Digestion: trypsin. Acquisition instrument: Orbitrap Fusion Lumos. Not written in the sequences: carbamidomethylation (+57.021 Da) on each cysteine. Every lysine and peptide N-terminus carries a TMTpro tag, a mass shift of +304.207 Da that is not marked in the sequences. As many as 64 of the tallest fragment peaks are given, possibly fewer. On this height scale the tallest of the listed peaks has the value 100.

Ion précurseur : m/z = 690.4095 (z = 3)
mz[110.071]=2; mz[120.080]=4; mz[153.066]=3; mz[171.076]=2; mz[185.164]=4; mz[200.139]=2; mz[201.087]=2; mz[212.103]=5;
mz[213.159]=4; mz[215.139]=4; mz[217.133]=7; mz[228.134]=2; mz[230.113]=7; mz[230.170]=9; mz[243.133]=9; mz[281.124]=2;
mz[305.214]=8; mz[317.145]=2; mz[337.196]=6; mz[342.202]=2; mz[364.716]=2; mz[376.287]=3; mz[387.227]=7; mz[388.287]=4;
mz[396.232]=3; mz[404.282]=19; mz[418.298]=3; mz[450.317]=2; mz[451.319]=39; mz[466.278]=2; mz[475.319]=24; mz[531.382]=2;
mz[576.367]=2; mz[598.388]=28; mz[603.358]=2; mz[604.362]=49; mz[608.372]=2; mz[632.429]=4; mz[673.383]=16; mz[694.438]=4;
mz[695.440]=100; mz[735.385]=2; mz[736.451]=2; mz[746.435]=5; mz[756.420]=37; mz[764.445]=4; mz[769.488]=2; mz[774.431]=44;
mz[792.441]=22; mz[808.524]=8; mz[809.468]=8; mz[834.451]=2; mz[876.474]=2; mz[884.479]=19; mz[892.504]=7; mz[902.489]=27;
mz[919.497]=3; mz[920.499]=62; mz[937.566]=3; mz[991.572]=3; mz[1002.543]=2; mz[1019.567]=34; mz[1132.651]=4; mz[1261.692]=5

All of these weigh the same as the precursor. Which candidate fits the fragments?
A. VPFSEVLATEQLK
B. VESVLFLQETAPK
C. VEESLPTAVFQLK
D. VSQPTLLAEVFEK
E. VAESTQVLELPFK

VAESTQVLELPFK, candidate E. Series b and y, matched ions: 2 for A, 2 for B, 3 for C, 2 for D and 13 for E.

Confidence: firm
Marked peaks:
* 695.440 = y3
* 920.499 = b6
* 604.362 = b3
* 774.431 = b5-H2O
* 451.319 = y1
* 1019.567 = b7
* 598.388 = y2
* 902.489 = b6-H2O
* 475.319 = b2
* 792.441 = b5
* 404.282 = b1
* 673.383 = b4-H2O
* 243.133 = int. LE
* 305.214 = whole tag
* 808.524 = y4
* 230.113 = int. TQ
* 892.504 = a6
* 1261.692 = b9
* 212.103 = int. TQ-H2O
* 1132.651 = b8
* 120.080 = imm(F)
* 213.159 = int. VL
* 185.164 = int. VL-CO
* 764.445 = a5
* 215.139 = int. LE-CO
* 376.287 = a1
* 937.566 = y5
* 991.572 = a7
* 576.367 = a3
* 317.145 = int. STQ
* 342.202 = int. VLE
* 200.139 = int. QV-CO
* 228.134 = int. QV
* 201.087 = int. AE
* 1002.543 = b7-NH3